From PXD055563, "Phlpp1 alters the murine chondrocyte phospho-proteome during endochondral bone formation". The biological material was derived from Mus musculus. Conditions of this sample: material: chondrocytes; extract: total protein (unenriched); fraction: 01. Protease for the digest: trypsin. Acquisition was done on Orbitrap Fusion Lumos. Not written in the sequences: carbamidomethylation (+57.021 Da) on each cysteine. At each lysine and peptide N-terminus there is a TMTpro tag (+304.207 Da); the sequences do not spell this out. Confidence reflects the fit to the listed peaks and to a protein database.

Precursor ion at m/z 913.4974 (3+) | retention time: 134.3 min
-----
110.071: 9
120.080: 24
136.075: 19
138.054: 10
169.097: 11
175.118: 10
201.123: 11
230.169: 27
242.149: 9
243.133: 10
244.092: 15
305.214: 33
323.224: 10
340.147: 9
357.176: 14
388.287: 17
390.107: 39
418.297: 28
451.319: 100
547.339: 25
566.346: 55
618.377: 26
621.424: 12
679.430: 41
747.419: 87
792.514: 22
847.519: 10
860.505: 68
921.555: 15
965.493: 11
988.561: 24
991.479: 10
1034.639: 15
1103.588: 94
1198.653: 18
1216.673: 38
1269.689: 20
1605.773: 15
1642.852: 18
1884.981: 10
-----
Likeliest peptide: IEAELQDICNDVLELLDK
Est. probability: 0.99
Other candidates: none in contention
Mods: only the fixed ones; Elemental formula: C107[13C]14H202N24[15N]4O40S; Monoisotopic mass: 2737.4705 Da; Error: -0.0 ppm; Explained intensity: 76%; Bonds covered: 15 of 17; Protein's organism: Mus musculus; Precursor neutral mass: 2737.470 Da; Order not shown by the fragments: C9-D11
Explained peaks: 242.149 -> internal LQ, 243.133 -> internal EL, 244.092 -> internal QD, 305.214 -> tag ion, 357.176 -> internal LQD, 390.107 -> internal CND, 418.297 -> b1, 451.319 -> y1, 547.339 -> b2, 566.346 -> y2, 618.377 -> b3, 679.430 -> y3, 747.419 -> b4, 792.514 -> y4, 860.505 -> b5, 921.555 -> y5, 988.561 -> b6, 1034.639 -> y6, 1103.588 -> b7, 1198.653 -> b8-H2O, 1216.673 -> b8, 1605.773 -> b11